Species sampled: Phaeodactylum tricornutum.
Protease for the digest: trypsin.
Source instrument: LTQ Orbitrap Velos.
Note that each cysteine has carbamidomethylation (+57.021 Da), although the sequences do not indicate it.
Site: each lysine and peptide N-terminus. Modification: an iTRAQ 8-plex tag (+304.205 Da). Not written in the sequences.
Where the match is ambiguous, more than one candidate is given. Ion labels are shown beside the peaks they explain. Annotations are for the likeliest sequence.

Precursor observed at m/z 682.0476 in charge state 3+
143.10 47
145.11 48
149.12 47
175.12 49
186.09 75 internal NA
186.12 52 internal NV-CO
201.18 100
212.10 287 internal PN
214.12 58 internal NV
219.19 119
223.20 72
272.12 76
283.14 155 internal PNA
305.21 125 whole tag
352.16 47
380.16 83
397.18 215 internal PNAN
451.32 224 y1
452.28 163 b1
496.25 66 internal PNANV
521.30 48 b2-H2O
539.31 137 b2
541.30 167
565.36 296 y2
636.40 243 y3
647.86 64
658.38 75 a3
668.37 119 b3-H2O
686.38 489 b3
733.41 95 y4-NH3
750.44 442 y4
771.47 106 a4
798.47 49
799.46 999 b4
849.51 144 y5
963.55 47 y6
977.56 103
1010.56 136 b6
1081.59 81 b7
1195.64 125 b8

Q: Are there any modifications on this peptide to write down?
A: The answer is no.

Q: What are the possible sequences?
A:
* FSFLPNANVNANK, secure